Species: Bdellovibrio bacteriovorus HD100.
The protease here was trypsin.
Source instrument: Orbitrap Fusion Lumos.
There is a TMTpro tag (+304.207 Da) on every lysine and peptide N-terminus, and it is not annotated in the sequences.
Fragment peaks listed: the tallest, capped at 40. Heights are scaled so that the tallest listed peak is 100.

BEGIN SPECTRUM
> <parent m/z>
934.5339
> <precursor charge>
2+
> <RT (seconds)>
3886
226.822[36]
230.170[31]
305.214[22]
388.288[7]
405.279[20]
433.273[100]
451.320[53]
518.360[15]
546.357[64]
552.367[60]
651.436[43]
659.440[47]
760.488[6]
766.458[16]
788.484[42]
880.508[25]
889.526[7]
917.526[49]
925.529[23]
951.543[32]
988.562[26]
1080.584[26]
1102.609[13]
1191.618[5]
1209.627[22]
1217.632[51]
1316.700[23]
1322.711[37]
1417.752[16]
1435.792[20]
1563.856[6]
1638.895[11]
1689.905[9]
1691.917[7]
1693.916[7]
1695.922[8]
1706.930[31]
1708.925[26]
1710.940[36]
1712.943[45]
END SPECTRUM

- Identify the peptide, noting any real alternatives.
  1. QILEEANDVTK (prob. 0.99)

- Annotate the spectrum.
  tag ion	305.21
a1	405.28
b1	433.27
y1	451.32
a2	518.36
b2	546.36
y2	552.37
y3	651.44
b3	659.44
a4	760.49
y4	766.46
b4	788.48
y5	880.51
a5	889.53
b5	917.53
parent-H2O 2+	925.53
y6	951.54
b6	988.56
y7	1080.58
b7	1102.61
y8-H2O	1191.62
y8	1209.63
b8	1217.63
b9	1316.70
y9	1322.71
b10	1417.75
y10	1435.79

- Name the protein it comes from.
  ATP synthase subunit b (atpF, Q6MGM3), residues 117 to 127.